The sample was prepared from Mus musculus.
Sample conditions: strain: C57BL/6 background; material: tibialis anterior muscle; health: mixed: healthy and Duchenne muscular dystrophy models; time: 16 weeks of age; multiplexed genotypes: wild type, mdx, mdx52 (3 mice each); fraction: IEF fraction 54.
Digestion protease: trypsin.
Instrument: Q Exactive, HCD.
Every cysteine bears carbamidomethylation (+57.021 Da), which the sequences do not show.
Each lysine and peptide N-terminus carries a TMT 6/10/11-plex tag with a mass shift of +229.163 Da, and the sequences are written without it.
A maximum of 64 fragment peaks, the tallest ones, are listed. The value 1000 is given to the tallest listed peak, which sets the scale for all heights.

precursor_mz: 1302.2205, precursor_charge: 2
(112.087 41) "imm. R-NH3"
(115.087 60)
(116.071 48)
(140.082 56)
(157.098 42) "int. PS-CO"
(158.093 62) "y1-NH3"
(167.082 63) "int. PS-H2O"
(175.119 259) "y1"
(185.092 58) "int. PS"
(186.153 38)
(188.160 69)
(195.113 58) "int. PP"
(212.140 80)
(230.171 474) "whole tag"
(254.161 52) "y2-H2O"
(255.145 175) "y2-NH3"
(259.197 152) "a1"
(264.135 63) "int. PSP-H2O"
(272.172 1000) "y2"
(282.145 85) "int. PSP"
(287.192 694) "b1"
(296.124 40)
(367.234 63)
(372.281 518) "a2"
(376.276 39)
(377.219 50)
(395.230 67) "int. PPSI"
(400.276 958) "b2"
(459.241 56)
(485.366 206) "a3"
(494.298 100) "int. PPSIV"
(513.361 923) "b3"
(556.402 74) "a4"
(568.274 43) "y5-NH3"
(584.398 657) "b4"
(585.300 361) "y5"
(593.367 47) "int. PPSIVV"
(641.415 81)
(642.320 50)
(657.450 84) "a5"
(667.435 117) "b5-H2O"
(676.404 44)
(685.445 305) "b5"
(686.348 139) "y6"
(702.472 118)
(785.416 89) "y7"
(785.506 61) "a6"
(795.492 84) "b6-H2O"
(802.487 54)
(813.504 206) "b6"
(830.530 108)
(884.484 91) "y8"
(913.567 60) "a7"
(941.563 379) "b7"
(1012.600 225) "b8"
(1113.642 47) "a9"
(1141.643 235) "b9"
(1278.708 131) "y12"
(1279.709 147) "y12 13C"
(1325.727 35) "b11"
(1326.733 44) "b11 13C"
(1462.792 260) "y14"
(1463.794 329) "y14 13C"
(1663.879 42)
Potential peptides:
#1 GLLATQQAEPSPPSIVVTPSEPR	0.99
Mods: only the fixed ones; Formula: C112[13C]4H192N29[15N]O37; Calculated monoisotopic mass: 2602.4169 Da; Precursor mass error: +3.7 ppm; Matched intensity: 90%; Bonds covered: 16 of 22; Protein: Striated muscle-specific serine/threonine-protein kinase (Speg, Q62407); Position in protein: 2854-2876; Residues the ladder does not order: P10-S11, P12-I15, P19-E21